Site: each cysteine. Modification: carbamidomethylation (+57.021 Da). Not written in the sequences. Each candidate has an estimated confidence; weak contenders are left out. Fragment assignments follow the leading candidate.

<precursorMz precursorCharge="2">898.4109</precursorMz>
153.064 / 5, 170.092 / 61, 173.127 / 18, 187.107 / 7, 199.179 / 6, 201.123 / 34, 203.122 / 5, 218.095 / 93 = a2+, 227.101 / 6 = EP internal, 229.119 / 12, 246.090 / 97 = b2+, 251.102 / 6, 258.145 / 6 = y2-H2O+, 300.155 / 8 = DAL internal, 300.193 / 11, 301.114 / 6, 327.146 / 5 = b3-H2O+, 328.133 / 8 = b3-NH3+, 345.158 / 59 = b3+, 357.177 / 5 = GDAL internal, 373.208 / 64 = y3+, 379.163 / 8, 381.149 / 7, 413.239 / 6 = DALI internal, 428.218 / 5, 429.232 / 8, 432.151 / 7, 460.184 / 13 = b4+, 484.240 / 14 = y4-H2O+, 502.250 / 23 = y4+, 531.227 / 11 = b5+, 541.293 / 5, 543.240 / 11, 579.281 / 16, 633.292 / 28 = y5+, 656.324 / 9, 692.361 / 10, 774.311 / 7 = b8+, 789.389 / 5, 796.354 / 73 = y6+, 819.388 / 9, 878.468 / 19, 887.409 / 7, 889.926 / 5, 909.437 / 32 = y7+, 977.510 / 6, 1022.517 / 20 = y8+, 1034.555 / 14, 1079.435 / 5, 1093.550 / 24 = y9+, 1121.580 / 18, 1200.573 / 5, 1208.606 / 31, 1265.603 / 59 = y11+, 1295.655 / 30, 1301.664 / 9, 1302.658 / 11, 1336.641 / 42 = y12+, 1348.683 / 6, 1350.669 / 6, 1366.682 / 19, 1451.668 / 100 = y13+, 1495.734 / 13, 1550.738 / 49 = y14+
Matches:
- NMVDAGDALIYMEPEK: 99%
Elemental formula: C77H122N18O27S2 | Mass error: -5.3 ppm | Share of listed intensity explained: 64% | Bonds covered: 11 of 15 | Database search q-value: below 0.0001 | Precursor neutral mass: 1794.807 Da

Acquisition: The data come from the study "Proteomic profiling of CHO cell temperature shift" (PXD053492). The sample is from Cricetulus griseus. Proteins were subjected to digestion with trypsin. MS/MS on Orbitrap Eclipse, fragmentation by HCD.